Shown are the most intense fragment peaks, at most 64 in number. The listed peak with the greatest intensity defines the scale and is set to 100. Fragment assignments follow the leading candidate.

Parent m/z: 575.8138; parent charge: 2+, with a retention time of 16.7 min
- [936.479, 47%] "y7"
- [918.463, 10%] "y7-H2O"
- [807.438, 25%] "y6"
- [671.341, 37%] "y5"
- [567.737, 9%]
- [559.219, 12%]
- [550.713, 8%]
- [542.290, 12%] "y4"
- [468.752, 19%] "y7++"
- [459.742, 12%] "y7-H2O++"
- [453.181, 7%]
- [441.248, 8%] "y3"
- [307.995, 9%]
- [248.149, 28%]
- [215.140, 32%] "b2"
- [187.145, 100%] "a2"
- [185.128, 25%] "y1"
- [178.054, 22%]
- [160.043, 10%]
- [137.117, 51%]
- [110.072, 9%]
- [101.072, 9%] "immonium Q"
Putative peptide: TLEK[Label:13C(6)15N(2)]ETQQR[Label:13C(6)15N(4)] (0.99)
Molecular formula: C34[13C]12H81N9[15N]6O18; Monoisotopic mass: 1149.6109 Da; Precursor mass error: +1.9 ppm; Matched intensity: 67%; Cleavages seen: 6 of 8; Protein match: Nestin (NES, P48681); Precursor neutral mass: 1149.613 Da; Order not fixed by the main ion series: T1-L2

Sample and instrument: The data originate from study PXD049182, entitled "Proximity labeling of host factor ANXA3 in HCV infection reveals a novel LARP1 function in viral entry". Sample details: organism: Homo sapiens; hepatitis C virus; strain: Huh7.5; material: cell lysate streptavidin pull-down; extract: biotinylated proteins, streptavidin enrichment, in-gel trypsin digest. Digestion of the proteins employed trypsin. Fragmentation by HCD; spectra measured on Q Exactive.